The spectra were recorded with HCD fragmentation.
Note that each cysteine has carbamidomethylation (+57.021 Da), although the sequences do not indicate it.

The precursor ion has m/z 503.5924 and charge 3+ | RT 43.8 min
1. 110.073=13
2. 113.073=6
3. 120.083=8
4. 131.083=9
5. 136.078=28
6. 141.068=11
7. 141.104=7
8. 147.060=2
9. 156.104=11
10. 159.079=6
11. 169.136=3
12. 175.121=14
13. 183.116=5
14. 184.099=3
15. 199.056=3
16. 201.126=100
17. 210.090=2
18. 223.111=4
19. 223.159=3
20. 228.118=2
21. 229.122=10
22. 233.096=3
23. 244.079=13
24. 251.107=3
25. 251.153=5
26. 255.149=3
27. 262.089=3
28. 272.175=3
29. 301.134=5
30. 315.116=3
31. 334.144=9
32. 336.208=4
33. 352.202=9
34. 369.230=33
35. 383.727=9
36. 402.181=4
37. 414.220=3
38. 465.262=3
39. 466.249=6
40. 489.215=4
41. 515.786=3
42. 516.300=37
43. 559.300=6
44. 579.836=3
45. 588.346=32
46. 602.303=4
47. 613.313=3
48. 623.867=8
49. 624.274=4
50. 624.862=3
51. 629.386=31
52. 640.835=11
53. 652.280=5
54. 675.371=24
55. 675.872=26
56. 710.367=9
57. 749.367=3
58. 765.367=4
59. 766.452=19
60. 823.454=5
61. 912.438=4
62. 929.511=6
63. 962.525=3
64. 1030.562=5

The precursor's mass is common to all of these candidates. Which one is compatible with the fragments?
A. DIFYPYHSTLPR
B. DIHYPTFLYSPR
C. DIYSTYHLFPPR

Option C. b and y ions matched in the spectrum: 4 for A, 4 for B and 13 for C.

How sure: firm
Peak assignments:
175.121	y1
272.175	y2
369.230	y3
516.300	y4
629.386	y5
766.452	y6
383.727	y6(2+)
929.511	y7
465.262	y7(2+)
1030.562	y8
515.786	y8(2+)
559.300	y9(2+)
640.835	y10(2+)
229.122	b2
255.149	y2-17
352.202	y3-17
201.126	a2
223.111	internal YS-28
223.159	internal HL-28
233.096	internal YS-18
251.107	internal YS
251.153	internal HL
301.134	internal YH
402.181	internal TYH
414.220	internal YHL
489.215	internal STYH
110.073	H immonium
120.083	F immonium
136.078	Y immonium